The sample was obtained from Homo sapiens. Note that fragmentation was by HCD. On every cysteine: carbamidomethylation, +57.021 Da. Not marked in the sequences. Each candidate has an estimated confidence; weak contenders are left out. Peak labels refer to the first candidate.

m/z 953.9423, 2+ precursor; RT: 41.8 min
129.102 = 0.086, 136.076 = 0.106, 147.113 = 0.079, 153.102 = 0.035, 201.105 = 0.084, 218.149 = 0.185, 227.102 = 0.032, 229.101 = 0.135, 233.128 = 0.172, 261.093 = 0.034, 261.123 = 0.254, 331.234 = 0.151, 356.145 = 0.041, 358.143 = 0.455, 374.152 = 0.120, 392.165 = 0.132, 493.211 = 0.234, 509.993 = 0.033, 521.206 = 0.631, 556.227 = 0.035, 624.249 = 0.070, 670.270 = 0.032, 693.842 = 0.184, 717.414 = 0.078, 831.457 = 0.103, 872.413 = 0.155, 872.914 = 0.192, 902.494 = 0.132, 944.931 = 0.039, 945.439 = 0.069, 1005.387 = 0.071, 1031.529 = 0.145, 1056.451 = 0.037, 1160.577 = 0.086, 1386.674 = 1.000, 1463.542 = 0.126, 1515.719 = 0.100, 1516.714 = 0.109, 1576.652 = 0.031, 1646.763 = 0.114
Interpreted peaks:
m/z 129.102: y1-18
m/z 136.076: imm Y
m/z 147.113: y1
m/z 201.105: internal PM-28
m/z 218.149: y2
m/z 227.102: internal EP
m/z 229.101: internal PM
m/z 233.128: a2
m/z 261.123: b2
m/z 331.234: y3
m/z 356.145: internal EPE
m/z 358.143: internal PME
m/z 374.152: b3-18
m/z 392.165: b3
m/z 493.211: a4
m/z 521.206: b4
m/z 556.227: internal PEEEA
m/z 670.270: internal PEEEAN
m/z 693.842: y13^2+
m/z 717.414: y7
m/z 831.457: y8
m/z 872.413: y16^2+
m/z 872.914: y16^2+ isotope
m/z 902.494: y9
m/z 944.931: precursor-18^2+
m/z 945.439: precursor-18^2+ isotope
m/z 1005.387: b8
m/z 1031.529: y10
m/z 1160.577: y11
m/z 1386.674: y13
m/z 1515.719: y14
m/z 1516.714: y14 isotope
m/z 1576.652: b14
m/z 1646.763: y15
Likeliest peptide: YPMEPEEEANGSEILAK
Confidence: almost certain
Lower-ranked matches: none found
Mods: none
Intensity explained: 94%
Bond coverage: 12 of 16
Protein match: Proenkephalin-A (PENK, P01210)
Order not fixed by the main ion series: P5-E6, G11-I14